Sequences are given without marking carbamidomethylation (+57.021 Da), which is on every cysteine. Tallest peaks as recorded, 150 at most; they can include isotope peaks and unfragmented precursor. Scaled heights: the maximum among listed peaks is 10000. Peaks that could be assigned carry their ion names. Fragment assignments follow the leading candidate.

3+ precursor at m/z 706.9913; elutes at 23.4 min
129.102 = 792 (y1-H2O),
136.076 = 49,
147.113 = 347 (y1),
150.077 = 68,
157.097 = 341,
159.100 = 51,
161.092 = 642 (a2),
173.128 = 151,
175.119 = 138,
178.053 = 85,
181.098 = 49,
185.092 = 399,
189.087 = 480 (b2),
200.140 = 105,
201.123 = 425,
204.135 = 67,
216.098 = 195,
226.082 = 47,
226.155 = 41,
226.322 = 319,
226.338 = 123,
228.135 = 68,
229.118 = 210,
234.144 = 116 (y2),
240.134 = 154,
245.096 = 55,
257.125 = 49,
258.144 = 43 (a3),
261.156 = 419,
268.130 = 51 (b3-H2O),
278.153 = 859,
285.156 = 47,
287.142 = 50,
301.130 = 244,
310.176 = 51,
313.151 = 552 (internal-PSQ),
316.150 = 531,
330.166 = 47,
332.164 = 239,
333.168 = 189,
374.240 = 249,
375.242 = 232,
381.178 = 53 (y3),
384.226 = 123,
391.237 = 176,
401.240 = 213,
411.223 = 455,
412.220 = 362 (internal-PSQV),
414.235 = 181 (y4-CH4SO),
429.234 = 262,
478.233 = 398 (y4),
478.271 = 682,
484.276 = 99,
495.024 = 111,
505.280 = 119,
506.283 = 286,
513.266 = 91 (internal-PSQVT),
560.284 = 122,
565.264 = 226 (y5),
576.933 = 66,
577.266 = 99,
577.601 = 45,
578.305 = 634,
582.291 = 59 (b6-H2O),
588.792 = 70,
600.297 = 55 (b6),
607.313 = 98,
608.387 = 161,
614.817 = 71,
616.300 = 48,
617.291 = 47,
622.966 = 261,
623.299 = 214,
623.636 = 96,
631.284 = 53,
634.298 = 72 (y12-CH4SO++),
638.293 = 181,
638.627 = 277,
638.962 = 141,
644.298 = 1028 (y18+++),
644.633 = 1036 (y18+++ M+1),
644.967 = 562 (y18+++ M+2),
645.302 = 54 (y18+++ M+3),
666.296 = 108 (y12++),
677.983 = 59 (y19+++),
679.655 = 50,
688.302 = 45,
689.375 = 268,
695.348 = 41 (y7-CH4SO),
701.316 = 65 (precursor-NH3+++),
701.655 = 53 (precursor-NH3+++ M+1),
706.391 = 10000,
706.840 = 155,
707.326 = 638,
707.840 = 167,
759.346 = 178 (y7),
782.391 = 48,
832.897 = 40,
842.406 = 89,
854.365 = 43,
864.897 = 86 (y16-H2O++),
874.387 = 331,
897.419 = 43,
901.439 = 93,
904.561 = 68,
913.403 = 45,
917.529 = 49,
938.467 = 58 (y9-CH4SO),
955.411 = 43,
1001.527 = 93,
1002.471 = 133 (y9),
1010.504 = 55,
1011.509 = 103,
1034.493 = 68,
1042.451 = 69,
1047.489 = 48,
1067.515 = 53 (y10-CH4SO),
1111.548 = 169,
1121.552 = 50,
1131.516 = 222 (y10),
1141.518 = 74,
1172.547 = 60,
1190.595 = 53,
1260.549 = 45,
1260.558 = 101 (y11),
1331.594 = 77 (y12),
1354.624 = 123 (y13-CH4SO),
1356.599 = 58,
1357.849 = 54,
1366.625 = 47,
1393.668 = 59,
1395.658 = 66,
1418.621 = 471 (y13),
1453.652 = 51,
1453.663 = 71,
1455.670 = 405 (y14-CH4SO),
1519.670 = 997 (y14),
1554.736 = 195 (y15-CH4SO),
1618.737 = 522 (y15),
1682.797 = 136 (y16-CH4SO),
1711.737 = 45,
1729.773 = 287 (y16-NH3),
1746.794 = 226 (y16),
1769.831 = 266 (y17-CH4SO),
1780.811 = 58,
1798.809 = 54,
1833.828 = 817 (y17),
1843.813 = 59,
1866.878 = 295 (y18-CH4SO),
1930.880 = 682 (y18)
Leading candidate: STPSQVTSAEEKDGHSPM[Oxidation]SK
How sure: confident
Modified residues: oxidation on M18
Theoretical neutral mass: 2117.9535 Da
Explained intensity: 35%
Order not fixed by the main ion series: K12-D13, G14-H15

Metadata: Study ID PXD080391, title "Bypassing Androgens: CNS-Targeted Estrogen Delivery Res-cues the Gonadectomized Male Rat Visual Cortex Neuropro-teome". Material from Rattus norvegicus was analysed. Sample conditions: strain: Brown Norway; material: visual cortex. Proteins were proteolysed with trypsin. Source instrument: Orbitrap Exploris 480.